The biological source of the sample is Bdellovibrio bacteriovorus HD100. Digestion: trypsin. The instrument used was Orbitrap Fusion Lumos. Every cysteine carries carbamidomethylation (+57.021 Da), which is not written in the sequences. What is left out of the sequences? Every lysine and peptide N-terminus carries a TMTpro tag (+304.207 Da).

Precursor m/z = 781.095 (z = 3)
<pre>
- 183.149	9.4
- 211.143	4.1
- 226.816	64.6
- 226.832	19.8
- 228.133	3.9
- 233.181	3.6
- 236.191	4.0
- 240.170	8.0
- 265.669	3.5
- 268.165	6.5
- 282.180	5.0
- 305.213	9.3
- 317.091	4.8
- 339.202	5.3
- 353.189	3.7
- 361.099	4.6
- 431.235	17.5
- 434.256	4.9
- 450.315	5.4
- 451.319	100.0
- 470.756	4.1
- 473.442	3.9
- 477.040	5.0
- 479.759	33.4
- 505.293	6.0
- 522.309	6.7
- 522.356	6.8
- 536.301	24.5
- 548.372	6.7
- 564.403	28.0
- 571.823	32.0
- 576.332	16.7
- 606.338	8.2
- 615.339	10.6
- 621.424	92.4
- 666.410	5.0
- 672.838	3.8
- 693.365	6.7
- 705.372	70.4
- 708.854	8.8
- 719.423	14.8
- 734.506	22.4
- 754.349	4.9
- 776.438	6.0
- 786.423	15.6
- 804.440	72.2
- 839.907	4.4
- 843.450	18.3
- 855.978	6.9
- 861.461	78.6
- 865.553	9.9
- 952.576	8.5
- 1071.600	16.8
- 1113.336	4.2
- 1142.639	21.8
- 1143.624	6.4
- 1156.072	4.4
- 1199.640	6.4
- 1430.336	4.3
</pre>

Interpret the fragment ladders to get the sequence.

The precursor at m/z 781.095, charge 3+, has a neutral mass of 2340.263 Da.

y-ion ladder, read starting at the C-terminus, from H2O plus a proton (19.018):
y1 451.319: +432.301 = K(+304.21)
y2 564.403: +113.084 = L/I
y3 621.424: +57.021 = G
y4 734.506: +113.082 = L/I
y5 865.553: +131.047 = M
y6 952.576: +87.023 = S
y8 1199.640: +247.064 = a gap consistent with C(+57.02) + S
Gap from the last y ion to MH+: 1141.63 = a gap of unknown composition

b series from the N-terminal end, starting value H+ (1.007):
b1 434.256: +433.249 = E with the terminal +304.21
b2 505.293: +71.037 = A
b3 576.332: +71.039 = A
b4 705.372: +129.040 = E
b5 804.440: +99.068 = V
b6 861.461: +57.021 = G
b8 1071.600: +210.139 = a gap consistent with L/I + P
b9 1142.639: +71.039 = A

Together the steps give EAAEVG(210.139 Da)A(247.064 Da)SMLGLK, with each open stretch written as its mass. Read L as L or I.

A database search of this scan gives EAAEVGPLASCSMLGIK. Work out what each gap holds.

PL accounts for the 210.139 gap (calc. 210.137).
SC[+57.0215] accounts for the 247.064 gap (calc. 247.063).
The peptide's calculated mass is 2340.268 Da.

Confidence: almost certain
Matched peaks:
- y1, 451.32
- y2, 564.40
- y3, 621.42
- y4, 734.51
- y5, 865.55
- y6, 952.58
- y8, 1199.64
- b1, 434.26
- b2, 505.29
- b3, 576.33
- b4, 705.37
- b5, 804.44
- b6, 861.46
- b8, 1071.60
- b9, 1142.64
- b5-H2O, 786.42
- b6-H2O, 843.45
- internal PL-CO, 183.15
- internal PL, 211.14
- internal GPL, 268.17
- internal PLA, 282.18
- internal GPLA, 339.20
- tag ion, 305.21